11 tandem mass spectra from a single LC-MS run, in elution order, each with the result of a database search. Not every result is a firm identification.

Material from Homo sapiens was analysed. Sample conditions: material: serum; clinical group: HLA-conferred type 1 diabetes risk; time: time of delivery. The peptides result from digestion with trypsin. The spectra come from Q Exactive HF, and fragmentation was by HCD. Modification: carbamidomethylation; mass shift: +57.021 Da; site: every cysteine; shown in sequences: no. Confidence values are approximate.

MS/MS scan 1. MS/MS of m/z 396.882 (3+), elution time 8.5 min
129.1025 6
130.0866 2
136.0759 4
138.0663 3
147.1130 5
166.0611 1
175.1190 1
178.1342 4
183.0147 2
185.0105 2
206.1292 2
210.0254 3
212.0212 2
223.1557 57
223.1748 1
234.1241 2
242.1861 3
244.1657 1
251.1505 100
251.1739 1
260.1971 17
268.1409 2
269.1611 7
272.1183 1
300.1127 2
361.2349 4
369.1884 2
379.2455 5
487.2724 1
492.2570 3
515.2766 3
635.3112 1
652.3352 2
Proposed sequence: RLMNHYINK - 80%; or RLMNHYNIK - 10%
The order of two neighbouring residues is in doubt.
Interpreted peaks, taking the likeliest candidate:
129.1025 6 y1-H2O
130.0866 2 y1-NH3
136.0759 4 imm(Y)
138.0663 3 n/a
147.1130 5 y1
166.0611 1 n/a
175.1190 1 n/a
178.1342 4 n/a
183.0147 2 n/a
185.0105 2 n/a
206.1292 2 n/a
210.0254 3 n/a
212.0212 2 n/a
223.1557 57 n/a
223.1748 1 n/a
234.1241 2 n/a
242.1861 3 n/a
244.1657 1 n/a
251.1505 100 n/a
251.1739 1 n/a
260.1971 17 n/a
268.1409 2 n/a
269.1611 7 n/a
272.1183 1 n/a
300.1127 2 n/a
361.2349 4 n/a
369.1884 2 n/a
379.2455 5 n/a
487.2724 1 n/a
492.2570 3 n/a
515.2766 3 b4
635.3112 1 b5-NH3
652.3352 2 b5

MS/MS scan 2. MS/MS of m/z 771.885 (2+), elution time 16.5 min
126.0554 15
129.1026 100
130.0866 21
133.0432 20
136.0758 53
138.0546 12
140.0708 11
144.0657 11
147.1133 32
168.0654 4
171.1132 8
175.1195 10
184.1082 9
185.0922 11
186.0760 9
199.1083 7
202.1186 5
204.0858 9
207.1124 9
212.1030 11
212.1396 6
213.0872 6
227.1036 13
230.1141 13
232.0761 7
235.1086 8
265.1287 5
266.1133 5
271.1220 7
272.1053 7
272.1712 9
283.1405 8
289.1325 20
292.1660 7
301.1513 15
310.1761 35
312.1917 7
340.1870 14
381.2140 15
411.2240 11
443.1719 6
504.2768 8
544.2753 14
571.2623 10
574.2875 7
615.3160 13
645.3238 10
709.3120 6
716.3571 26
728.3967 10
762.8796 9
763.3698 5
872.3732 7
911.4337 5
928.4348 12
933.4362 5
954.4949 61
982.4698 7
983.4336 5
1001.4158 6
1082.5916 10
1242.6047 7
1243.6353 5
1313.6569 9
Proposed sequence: QTACKPEIAYAYK - 99%
Organism: Homo sapiens
Interpreted peaks:
126.0554 15 n/a
129.1026 100 y1-H2O
130.0866 21 y1-NH3
133.0432 20 imm(C(cam))
136.0758 53 imm(Y)
138.0546 12 n/a
140.0708 11 n/a
144.0657 11 n/a
147.1133 32 y1
168.0654 4 n/a
171.1132 8 n/a
175.1195 10 n/a
184.1082 9 n/a
185.0922 11 n/a
186.0760 9 n/a
199.1083 7 internal-PE-CO
202.1186 5 a2
204.0858 9 n/a
207.1124 9 internal-AY-CO
212.1030 11 b2-H2O
212.1396 6 n/a
213.0872 6 b2-NH3
227.1036 13 internal-PE
230.1141 13 b2
232.0761 7 internal-AC
235.1086 8 internal-AY
265.1287 5 n/a
266.1133 5 n/a
271.1220 7 n/a
272.1053 7 n/a
272.1712 9 n/a
283.1405 8 b3-H2O
289.1325 20 internal-CK
292.1660 7 y2-H2O
301.1513 15 b3
310.1761 35 y2
312.1917 7 n/a
340.1870 14 internal-PEI
381.2140 15 y3
411.2240 11 internal-PEIA
443.1719 6 b4-H2O
504.2768 8 n/a
544.2753 14 y4
571.2623 10 b5-H2O
574.2875 7 internal-PEIAY
615.3160 13 y5
645.3238 10 internal-PEIAYA
709.3120 6 n/a
716.3571 26 n/a
728.3967 10 y6
762.8796 9 p-H2O(2+)
763.3698 5 p-NH3(2+)
872.3732 7 n/a
911.4337 5 b8-NH3
928.4348 12 n/a
933.4362 5 n/a
954.4949 61 y8
982.4698 7 b9-NH3
983.4336 5 n/a
1001.4158 6 n/a
1082.5916 10 y9
1242.6047 7 n/a
1243.6353 5 n/a
1313.6569 9 y11

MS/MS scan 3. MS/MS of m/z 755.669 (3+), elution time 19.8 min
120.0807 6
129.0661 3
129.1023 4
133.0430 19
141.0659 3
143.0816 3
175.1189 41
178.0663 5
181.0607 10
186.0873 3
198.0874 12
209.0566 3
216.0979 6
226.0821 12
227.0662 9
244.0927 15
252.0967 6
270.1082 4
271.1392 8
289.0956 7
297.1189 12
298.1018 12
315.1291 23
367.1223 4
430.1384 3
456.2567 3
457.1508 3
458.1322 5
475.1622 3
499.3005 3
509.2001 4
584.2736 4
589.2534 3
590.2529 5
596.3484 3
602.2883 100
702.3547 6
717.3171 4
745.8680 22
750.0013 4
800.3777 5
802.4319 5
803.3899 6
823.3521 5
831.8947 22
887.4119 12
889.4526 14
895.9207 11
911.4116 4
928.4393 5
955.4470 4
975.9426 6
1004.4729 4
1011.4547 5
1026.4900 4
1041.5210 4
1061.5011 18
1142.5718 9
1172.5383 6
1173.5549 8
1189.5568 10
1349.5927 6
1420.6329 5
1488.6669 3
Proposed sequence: QDACQGDSGGVFAVRDPNTDR - 99%
Organism: Homo sapiens
Interpreted peaks:
120.0807 6 imm(F)
129.0661 3 n/a
129.1023 4 n/a
133.0430 19 imm(C(cam))
141.0659 3 n/a
143.0816 3 n/a
175.1189 41 y1
178.0663 5 n/a
181.0607 10 n/a
186.0873 3 internal-QG
198.0874 12 n/a
209.0566 3 n/a
216.0979 6 a2
226.0821 12 b2-H2O
227.0662 9 b2-NH3
244.0927 15 b2
252.0967 6 n/a
270.1082 4 n/a
271.1392 8 n/a
289.0956 7 internal-CQ
297.1189 12 b3-H2O
298.1018 12 b3-NH3
315.1291 23 b3
367.1223 4 n/a
430.1384 3 n/a
456.2567 3 n/a
457.1508 3 b4-H2O
458.1322 5 b4-NH3
475.1622 3 b4
499.3005 3 n/a
509.2001 4 n/a
584.2736 4 y5-H2O
589.2534 3 n/a
590.2529 5 n/a
596.3484 3 n/a
602.2883 100 y5
702.3547 6 y13(2+)
717.3171 4 y6
745.8680 22 y14(2+)
750.0013 4 p-NH3(3+)
800.3777 5 n/a
802.4319 5 n/a
803.3899 6 y15(2+)
823.3521 5 b16-H2O(2+)
831.8947 22 y16(2+)
887.4119 12 y17-NH3(2+)
889.4526 14 n/a
895.9207 11 y17(2+)
911.4116 4 n/a
928.4393 5 n/a
955.4470 4 y8-NH3
975.9426 6 y18(2+)
1004.4729 4 n/a
1011.4547 5 y19(2+)
1026.4900 4 y9-NH3
1041.5210 4 n/a
1061.5011 18 n/a
1142.5718 9 n/a
1172.5383 6 n/a
1173.5549 8 y10-NH3
1189.5568 10 n/a
1349.5927 6 n/a
1420.6329 5 n/a
1488.6669 3 n/a
Likely interfering peptide: AAQVTIQSSGTFSSK (2+, m/z 756.39): b2 143.0816, b3 271.1392, y8 800.3777, y9 928.4393, y10 1041.5210, y11 1142.5718

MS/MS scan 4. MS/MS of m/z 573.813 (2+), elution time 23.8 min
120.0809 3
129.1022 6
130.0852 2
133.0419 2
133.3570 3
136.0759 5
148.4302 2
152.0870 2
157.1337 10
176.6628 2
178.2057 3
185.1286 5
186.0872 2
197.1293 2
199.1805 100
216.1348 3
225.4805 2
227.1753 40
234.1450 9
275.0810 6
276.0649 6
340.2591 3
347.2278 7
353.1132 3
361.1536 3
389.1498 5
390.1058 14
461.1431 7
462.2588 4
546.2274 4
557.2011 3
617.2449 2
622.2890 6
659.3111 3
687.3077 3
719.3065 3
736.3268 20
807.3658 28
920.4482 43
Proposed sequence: LILANCDISK - 99%
Organism: Homo sapiens
Interpreted peaks:
120.0809 3 n/a
129.1022 6 y1-H2O
130.0852 2 y1-NH3
133.0419 2 imm(C(cam))
133.3570 3 n/a
136.0759 5 n/a
148.4302 2 n/a
152.0870 2 n/a
157.1337 10 internal-LA-CO
176.6628 2 n/a
178.2057 3 n/a
185.1286 5 internal-LA
186.0872 2 internal-AN
197.1293 2 n/a
199.1805 100 a2
216.1348 3 y2-H2O
225.4805 2 n/a
227.1753 40 b2
234.1450 9 y2
275.0810 6 internal-NC
276.0649 6 internal-CD
340.2591 3 b3
347.2278 7 y3
353.1132 3 n/a
361.1536 3 n/a
389.1498 5 internal-CDI
390.1058 14 internal-NCD
461.1431 7 internal-ANCD
462.2588 4 y4
546.2274 4 n/a
557.2011 3 n/a
617.2449 2 n/a
622.2890 6 y5
659.3111 3 n/a
687.3077 3 n/a
719.3065 3 y6-NH3
736.3268 20 y6
807.3658 28 y7
920.4482 43 y8

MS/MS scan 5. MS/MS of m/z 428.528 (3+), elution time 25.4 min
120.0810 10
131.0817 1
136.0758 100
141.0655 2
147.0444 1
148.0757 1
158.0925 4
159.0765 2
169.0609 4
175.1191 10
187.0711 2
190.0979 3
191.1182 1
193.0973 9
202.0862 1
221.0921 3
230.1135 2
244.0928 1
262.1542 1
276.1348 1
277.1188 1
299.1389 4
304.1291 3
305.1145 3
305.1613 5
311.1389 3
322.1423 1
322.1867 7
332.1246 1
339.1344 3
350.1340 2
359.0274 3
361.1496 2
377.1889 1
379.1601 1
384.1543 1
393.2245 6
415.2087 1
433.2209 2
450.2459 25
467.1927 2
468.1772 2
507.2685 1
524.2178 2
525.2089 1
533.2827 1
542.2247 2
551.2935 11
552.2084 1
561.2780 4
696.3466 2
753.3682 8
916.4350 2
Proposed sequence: EGYYGYTGAFR - 99%
Organism: Homo sapiens
Interpreted peaks:
120.0810 10 imm(F)
131.0817 1 n/a
136.0758 100 imm(Y)
141.0655 2 n/a
147.0444 1 n/a
148.0757 1 n/a
158.0925 4 y1-NH3
159.0765 2 a2
169.0609 4 b2-H2O
175.1191 10 y1
187.0711 2 b2
190.0979 3 n/a
191.1182 1 n/a
193.0973 9 internal-GY-CO
202.0862 1 n/a
221.0921 3 internal-GY
230.1135 2 internal-TGA
244.0928 1 n/a
262.1542 1 n/a
276.1348 1 internal-GAF
277.1188 1 n/a
299.1389 4 n/a
304.1291 3 n/a
305.1145 3 n/a
305.1613 5 y2-NH3
311.1389 3 n/a
322.1423 1 a3
322.1867 7 y2
332.1246 1 b3-H2O
339.1344 3 n/a
350.1340 2 b3
359.0274 3 n/a
361.1496 2 n/a
377.1889 1 y7-H2O(2+)
379.1601 1 internal-GYTG
384.1543 1 internal-GYY
393.2245 6 y3
415.2087 1 n/a
433.2209 2 y4-NH3
450.2459 25 y4
467.1927 2 n/a
468.1772 2 n/a
507.2685 1 n/a
524.2178 2 n/a
525.2089 1 n/a
533.2827 1 y5-H2O
542.2247 2 n/a
551.2935 11 y5
552.2084 1 b5-H2O
561.2780 4 n/a
696.3466 2 y6-H2O
753.3682 8 y7-H2O
916.4350 2 y8-H2O

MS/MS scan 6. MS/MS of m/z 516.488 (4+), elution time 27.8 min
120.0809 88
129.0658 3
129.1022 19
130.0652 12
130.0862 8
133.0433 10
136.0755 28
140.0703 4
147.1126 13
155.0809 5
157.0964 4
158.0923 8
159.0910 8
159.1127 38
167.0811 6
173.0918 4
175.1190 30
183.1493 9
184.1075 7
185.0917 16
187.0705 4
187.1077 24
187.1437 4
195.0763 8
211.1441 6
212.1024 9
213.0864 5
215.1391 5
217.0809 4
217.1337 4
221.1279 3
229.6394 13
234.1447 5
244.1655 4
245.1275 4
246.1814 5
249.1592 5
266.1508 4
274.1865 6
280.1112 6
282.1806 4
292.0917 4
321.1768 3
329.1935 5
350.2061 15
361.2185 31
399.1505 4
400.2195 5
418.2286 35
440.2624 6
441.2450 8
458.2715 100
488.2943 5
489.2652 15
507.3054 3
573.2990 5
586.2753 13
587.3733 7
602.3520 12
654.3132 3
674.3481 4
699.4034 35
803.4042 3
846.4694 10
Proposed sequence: NPDADKGPWCFTTDPSVR - 90%
Organism: Homo sapiens
Interpreted peaks:
120.0809 88 imm(F)
129.0658 3 n/a
129.1022 19 n/a
130.0652 12 n/a
130.0862 8 n/a
133.0433 10 imm(C(cam))
136.0755 28 n/a
140.0703 4 n/a
147.1126 13 n/a
155.0809 5 internal-GP
157.0964 4 internal-PS-CO
158.0923 8 y1-NH3
159.0910 8 imm(W)
159.1127 38 internal-SV-CO
167.0811 6 internal-PS-H2O
173.0918 4 n/a
175.1190 30 y1
183.1493 9 n/a
184.1075 7 a2
185.0917 16 internal-PS
187.0705 4 internal-DA
187.1077 24 internal-SV
187.1437 4 n/a
195.0763 8 b2-NH3
211.1441 6 n/a
212.1024 9 b2
213.0864 5 internal-PD
215.1391 5 n/a
217.0809 4 internal-TD
217.1337 4 n/a
221.1279 3 y4-NH3(2+)
229.6394 13 y4(2+)
234.1447 5 n/a
244.1655 4 n/a
245.1275 4 n/a
246.1814 5 n/a
249.1592 5 n/a
266.1508 4 n/a
274.1865 6 y2
280.1112 6 n/a
282.1806 4 n/a
292.0917 4 n/a
321.1768 3 n/a
329.1935 5 n/a
350.2061 15 n/a
361.2185 31 y3
399.1505 4 internal-PDAD
400.2195 5 n/a
418.2286 35 n/a
440.2624 6 y4-H2O
441.2450 8 y4-NH3
458.2715 100 y4
488.2943 5 n/a
489.2652 15 n/a
507.3054 3 n/a
573.2990 5 y5
586.2753 13 n/a
587.3733 7 n/a
602.3520 12 n/a
654.3132 3 n/a
674.3481 4 y6
699.4034 35 n/a
803.4042 3 n/a
846.4694 10 n/a

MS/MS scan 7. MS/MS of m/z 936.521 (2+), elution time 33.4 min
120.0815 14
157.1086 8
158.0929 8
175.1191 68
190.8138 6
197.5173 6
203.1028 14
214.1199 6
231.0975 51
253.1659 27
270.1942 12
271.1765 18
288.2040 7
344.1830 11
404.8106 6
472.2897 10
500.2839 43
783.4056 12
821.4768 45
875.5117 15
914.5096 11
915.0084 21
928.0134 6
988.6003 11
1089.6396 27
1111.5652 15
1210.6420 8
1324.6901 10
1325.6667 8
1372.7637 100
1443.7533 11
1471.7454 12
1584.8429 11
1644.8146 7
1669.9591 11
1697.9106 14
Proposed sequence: TELRPGETLNVNFLLR - 99%
Organism: Homo sapiens
Interpreted peaks:
120.0815 14 imm(F)
157.1086 8 y1-H2O
158.0929 8 y1-NH3
175.1191 68 y1
190.8138 6 n/a
197.5173 6 n/a
203.1028 14 a2
214.1199 6 internal-NV
231.0975 51 b2
253.1659 27 n/a
270.1942 12 y2-H2O
271.1765 18 y2-NH3
288.2040 7 y2
344.1830 11 b3
404.8106 6 n/a
472.2897 10 a4
500.2839 43 b4
783.4056 12 b7
821.4768 45 y14(2+)
875.5117 15 y7
914.5096 11 n/a
915.0084 21 n/a
928.0134 6 p-NH3(2+)
988.6003 11 y8
1089.6396 27 y9
1111.5652 15 b10
1210.6420 8 b11
1324.6901 10 b12
1325.6667 8 n/a
1372.7637 100 y12
1443.7533 11 a13
1471.7454 12 b13
1584.8429 11 b14
1644.8146 7 n/a
1669.9591 11 n/a
1697.9106 14 b15

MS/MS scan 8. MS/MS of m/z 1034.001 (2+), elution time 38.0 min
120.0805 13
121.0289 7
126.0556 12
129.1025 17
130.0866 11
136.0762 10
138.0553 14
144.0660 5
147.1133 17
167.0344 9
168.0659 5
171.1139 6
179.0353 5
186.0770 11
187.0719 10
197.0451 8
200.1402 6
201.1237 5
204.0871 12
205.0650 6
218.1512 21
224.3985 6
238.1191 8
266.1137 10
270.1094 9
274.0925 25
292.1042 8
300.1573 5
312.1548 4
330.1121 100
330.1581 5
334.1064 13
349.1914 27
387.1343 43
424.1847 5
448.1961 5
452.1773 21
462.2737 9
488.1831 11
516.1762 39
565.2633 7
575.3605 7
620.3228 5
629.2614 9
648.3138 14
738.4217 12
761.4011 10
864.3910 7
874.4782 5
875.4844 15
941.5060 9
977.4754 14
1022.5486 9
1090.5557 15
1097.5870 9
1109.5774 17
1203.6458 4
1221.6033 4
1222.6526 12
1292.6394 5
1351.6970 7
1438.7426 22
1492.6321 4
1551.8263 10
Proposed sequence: (pyro)-QAM(ox)GELSELSFHYLIMAK - 99%
Organism: Homo sapiens
Interpreted peaks:
120.0805 13 imm(F)
121.0289 7 n/a
126.0556 12 n/a
129.1025 17 y1-H2O
130.0866 11 y1-NH3
136.0762 10 imm(Y)
138.0553 14 n/a
144.0660 5 n/a
147.1133 17 y1
167.0344 9 n/a
168.0659 5 n/a
171.1139 6 n/a
179.0353 5 n/a
186.0770 11 n/a
187.0719 10 internal-GE
197.0451 8 n/a
200.1402 6 y2-H2O
201.1237 5 y2-NH3
204.0871 12 n/a
205.0650 6 internal-M(ox)G
218.1512 21 y2
224.3985 6 n/a
238.1191 8 n/a
266.1137 10 b3-CH4SO
270.1094 9 n/a
274.0925 25 n/a
292.1042 8 n/a
300.1573 5 internal-GEL
312.1548 4 n/a
330.1121 100 b3
330.1581 5 n/a
334.1064 13 internal-M(ox)GE
349.1914 27 y3
387.1343 43 b4
424.1847 5 n/a
448.1961 5 internal-FHY
452.1773 21 b5-CH4SO
462.2737 9 y4
488.1831 11 a5
516.1762 39 b5
565.2633 7 b6-CH4SO
575.3605 7 y5
620.3228 5 n/a
629.2614 9 b6
648.3138 14 n/a
738.4217 12 y6
761.4011 10 n/a
864.3910 7 n/a
874.4782 5 n/a
875.4844 15 y7
941.5060 9 n/a
977.4754 14 n/a
1022.5486 9 y8
1090.5557 15 n/a
1097.5870 9 n/a
1109.5774 17 y9
1203.6458 4 n/a
1221.6033 4 n/a
1222.6526 12 y10
1292.6394 5 n/a
1351.6970 7 y11
1438.7426 22 y12
1492.6321 4 b13
1551.8263 10 y13

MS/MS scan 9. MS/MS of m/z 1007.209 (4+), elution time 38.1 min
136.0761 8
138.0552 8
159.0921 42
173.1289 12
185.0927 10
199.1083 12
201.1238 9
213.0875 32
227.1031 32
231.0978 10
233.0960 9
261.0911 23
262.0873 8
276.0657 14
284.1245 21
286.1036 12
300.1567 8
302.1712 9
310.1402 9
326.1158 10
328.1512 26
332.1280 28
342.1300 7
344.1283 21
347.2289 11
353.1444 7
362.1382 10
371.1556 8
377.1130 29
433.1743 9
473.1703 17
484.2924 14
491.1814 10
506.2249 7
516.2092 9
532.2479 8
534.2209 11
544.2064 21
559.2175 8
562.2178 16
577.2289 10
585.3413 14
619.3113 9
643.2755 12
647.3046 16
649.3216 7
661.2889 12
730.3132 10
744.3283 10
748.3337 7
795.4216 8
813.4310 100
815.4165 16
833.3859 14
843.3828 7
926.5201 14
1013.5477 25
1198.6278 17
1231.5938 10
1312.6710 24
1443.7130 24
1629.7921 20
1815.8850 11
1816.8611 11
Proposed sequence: ETMEAVSLTCDPETPDASYLWWMNGQSLPMTHSLK - 99%
Organism: Homo sapiens
Interpreted peaks:
136.0761 8 imm(Y)
138.0552 8 n/a
159.0921 42 imm(W)
173.1289 12 internal-SL-CO
185.0927 10 n/a
199.1083 12 internal-TP
201.1238 9 internal-SL
213.0875 32 b2-H2O
227.1031 32 internal-PE
231.0978 10 b2
233.0960 9 internal-TM
261.0911 23 internal-ME
262.0873 8 internal-TC
276.0657 14 internal-CD
284.1245 21 internal-PDA
286.1036 12 n/a
300.1567 8 internal-EAV
302.1712 9 internal-SLT
310.1402 9 internal-PET-H2O
326.1158 10 n/a
328.1512 26 internal-PET
332.1280 28 internal-MEA
342.1300 7 internal-DPE
344.1283 21 b3-H2O
347.2289 11 y3
353.1444 7 n/a
362.1382 10 b3
371.1556 8 internal-PDAS
377.1130 29 internal-TCD
433.1743 9 internal-TMEA
473.1703 17 b4-H2O
484.2924 14 y4
491.1814 10 b4
506.2249 7 n/a
516.2092 9 n/a
532.2479 8 n/a
534.2209 11 a5
544.2064 21 b5-H2O
559.2175 8 n/a
562.2178 16 b5
577.2289 10 n/a
585.3413 14 y5
619.3113 9 n/a
643.2755 12 b6-H2O
647.3046 16 internal-PDASYL
649.3216 7 n/a
661.2889 12 b6
730.3132 10 b7-H2O
744.3283 10 n/a
748.3337 7 n/a
795.4216 8 y7-H2O
813.4310 100 y7
815.4165 16 n/a
833.3859 14 n/a
843.3828 7 n/a
926.5201 14 y8
1013.5477 25 y9
1198.6278 17 y11
1231.5938 10 y21(2+)
1312.6710 24 y12
1443.7130 24 y13
1629.7921 20 y14
1815.8850 11 y15
1816.8611 11 n/a

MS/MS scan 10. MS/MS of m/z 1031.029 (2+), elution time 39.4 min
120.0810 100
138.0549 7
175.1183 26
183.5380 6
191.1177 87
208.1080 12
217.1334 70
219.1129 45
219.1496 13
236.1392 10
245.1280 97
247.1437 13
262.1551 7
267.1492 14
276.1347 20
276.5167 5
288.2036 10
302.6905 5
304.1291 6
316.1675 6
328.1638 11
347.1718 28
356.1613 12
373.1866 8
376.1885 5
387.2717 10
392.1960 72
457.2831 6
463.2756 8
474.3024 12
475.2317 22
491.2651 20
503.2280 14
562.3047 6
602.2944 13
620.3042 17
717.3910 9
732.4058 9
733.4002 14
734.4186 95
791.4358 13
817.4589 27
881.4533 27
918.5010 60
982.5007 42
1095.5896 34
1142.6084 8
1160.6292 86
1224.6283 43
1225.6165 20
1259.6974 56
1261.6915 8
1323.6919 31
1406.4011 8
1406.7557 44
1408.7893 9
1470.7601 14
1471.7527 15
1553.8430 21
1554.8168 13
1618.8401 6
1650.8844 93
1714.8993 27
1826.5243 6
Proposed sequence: AFQPFFVELTM(ox)PYSVIR - 99%
Interpreted peaks:
120.0810 100 imm(F)
138.0549 7 n/a
175.1183 26 y1
183.5380 6 n/a
191.1177 87 a2
208.1080 12 n/a
217.1334 70 n/a
219.1129 45 b2
219.1496 13 n/a
236.1392 10 n/a
245.1280 97 n/a
247.1437 13 n/a
262.1551 7 n/a
267.1492 14 n/a
276.1347 20 n/a
276.5167 5 n/a
288.2036 10 y2
302.6905 5 n/a
304.1291 6 n/a
316.1675 6 n/a
328.1638 11 n/a
347.1718 28 b3
356.1613 12 n/a
373.1866 8 internal-FQP
376.1885 5 internal-FVE
387.2717 10 y3
392.1960 72 internal-PFF
457.2831 6 y4-NH3
463.2756 8 n/a
474.3024 12 y4
475.2317 22 n/a
491.2651 20 internal-PFFV
503.2280 14 n/a
562.3047 6 n/a
602.2944 13 n/a
620.3042 17 internal-PFFVE
717.3910 9 y6-NH3
732.4058 9 n/a
733.4002 14 n/a
734.4186 95 y6
791.4358 13 n/a
817.4589 27 y7-CH4SO
881.4533 27 y7
918.5010 60 y8-CH4SO
982.5007 42 y8
1095.5896 34 y9
1142.6084 8 n/a
1160.6292 86 y10-CH4SO
1224.6283 43 y10
1225.6165 20 n/a
1259.6974 56 y11-CH4SO
1261.6915 8 n/a
1323.6919 31 y11
1406.4011 8 n/a
1406.7557 44 n/a
1408.7893 9 n/a
1470.7601 14 y12
1471.7527 15 y12+i
1553.8430 21 y13-CH4SO
1554.8168 13 n/a
1618.8401 6 n/a
1650.8844 93 y14-CH4SO
1714.8993 27 y14
1826.5243 6 n/a

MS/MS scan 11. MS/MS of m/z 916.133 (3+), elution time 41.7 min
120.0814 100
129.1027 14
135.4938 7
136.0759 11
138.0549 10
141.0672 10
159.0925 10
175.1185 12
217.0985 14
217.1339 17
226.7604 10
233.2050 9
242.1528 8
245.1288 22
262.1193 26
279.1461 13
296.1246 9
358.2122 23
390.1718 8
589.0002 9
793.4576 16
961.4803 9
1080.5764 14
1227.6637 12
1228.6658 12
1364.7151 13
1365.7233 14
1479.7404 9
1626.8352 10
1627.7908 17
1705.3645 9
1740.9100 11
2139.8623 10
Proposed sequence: FNQPFIIM(ox)IFDHFTWSSLFLAR - 90%
Organism: Homo sapiens
Interpreted peaks:
120.0814 100 imm(F)
129.1027 14 n/a
135.4938 7 n/a
136.0759 11 n/a
138.0549 10 n/a
141.0672 10 n/a
159.0925 10 imm(W)
175.1185 12 y1
217.0985 14 n/a
217.1339 17 internal-PF-CO
226.7604 10 n/a
233.2050 9 n/a
242.1528 8 n/a
245.1288 22 internal-PF
262.1193 26 b2
279.1461 13 n/a
296.1246 9 n/a
358.2122 23 internal-PFI
390.1718 8 b3
589.0002 9 n/a
793.4576 16 y7
961.4803 9 n/a
1080.5764 14 y9
1227.6637 12 y10
1228.6658 12 y10+i
1364.7151 13 y11
1365.7233 14 y11+i
1479.7404 9 y12
1626.8352 10 y13
1627.7908 17 n/a
1705.3645 9 n/a
1740.9100 11 n/a
2139.8623 10 n/a